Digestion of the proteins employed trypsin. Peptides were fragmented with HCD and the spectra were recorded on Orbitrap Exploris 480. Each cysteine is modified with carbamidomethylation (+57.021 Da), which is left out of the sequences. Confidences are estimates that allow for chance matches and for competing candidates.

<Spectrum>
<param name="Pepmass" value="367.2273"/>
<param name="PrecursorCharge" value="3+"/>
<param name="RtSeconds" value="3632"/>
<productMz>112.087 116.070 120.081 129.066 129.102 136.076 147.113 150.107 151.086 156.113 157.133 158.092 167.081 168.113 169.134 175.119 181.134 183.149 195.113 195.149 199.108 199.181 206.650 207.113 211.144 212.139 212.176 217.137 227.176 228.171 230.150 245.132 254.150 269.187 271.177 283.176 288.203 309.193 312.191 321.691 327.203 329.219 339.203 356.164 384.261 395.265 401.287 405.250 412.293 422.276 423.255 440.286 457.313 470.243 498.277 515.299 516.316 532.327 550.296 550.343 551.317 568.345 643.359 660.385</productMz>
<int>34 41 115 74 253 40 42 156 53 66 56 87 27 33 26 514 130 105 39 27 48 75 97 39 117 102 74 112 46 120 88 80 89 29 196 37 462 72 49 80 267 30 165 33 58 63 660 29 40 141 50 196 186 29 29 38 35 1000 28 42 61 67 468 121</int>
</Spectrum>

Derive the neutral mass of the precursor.
That works out to 1098.660 Da: (m/z − 1.00728) × 3.

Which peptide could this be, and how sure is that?
KTPLQMLLR (99%)

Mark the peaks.
175.119 y1 | 288.203 y2 | 401.287 y3 | 532.327 y4 | 660.385 y5 | 230.150 b2 | 327.203 b3 | 440.286 b4 | 568.345 b5 | 158.092 y1-NH3 | 271.177 y2-NH3 | 384.261 y3-NH3 | 515.299 y4-NH3 | 643.359 y5-NH3 | 212.139 b2-H2O | 309.193 b3-H2O | 422.276 b4-H2O | 551.317 b5-NH3 | 412.293 a4 | 183.149 int PL-CO | 199.108 int TP | 199.181 int LL-CO | 211.144 int PL | 217.137 int ML-CO | 227.176 int LL | 245.132 int ML | 312.191 int TPL | 339.203 int PLQ | 470.243 int PLQM | 112.087 immonium R-NH3

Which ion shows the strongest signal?
The ion y4 accounts for m/z 532.327: the last 4 residues (MLLR), charge 1+.

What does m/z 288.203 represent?
That's y2 at m/z 288.203, in other words the last 2 residues (LR), charge 1+.

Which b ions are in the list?
b2, b3, b4 and b5.